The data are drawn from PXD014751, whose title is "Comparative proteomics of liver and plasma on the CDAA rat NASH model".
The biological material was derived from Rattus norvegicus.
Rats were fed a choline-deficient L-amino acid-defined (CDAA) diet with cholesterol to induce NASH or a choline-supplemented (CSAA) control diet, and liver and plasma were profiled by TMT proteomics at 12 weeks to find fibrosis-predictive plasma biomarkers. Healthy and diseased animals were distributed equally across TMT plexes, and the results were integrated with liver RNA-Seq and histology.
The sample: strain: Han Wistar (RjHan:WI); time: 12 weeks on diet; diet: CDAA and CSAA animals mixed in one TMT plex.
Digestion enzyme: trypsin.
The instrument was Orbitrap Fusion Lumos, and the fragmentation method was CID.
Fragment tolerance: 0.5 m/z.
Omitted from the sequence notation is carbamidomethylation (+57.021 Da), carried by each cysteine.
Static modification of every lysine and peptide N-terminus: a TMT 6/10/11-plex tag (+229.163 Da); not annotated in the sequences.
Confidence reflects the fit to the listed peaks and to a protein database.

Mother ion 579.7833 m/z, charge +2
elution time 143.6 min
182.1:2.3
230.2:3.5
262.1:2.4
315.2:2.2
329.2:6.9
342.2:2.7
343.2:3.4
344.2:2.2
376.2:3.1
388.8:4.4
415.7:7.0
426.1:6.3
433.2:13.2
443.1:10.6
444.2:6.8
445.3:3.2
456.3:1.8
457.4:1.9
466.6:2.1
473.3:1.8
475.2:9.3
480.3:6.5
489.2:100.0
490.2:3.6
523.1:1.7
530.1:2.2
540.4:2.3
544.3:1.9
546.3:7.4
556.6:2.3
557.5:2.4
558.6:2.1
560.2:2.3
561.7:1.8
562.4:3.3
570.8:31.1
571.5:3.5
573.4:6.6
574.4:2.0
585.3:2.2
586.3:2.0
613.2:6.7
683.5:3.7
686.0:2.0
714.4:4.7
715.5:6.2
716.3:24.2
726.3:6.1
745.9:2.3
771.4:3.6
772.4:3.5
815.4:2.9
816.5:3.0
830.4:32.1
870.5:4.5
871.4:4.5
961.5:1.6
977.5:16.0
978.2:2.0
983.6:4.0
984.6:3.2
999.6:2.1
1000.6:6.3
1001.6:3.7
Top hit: NTDGVNFY [confident]
Modified residues: only the fixed ones
Elemental formula: C49[13C]4H76N11[15N]O17
Theoretical neutral mass: 1157.5556 Da
Precursor mass error: -3.1 ppm
Share of listed intensity explained: 33%
Bonds covered: 6 of 7
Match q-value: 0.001
Species: Rattus norvegicus
Neutral mass: 1157.552 Da
Peptide ends: one end was not made by the enzyme
Order not fixed by the main ion series: G4-V5
Fragment assignments: 182.1: y1 | 329.2: y2 | 344.2: b1 | 426.1: y3-NH3 | 443.1: y3 | 445.3: b2 | 560.2: b3 | 570.8: p-H2O(2+) | 714.4: y6 | 716.3: b5 | 815.4: y7 | 830.4: b6 | 977.5: b7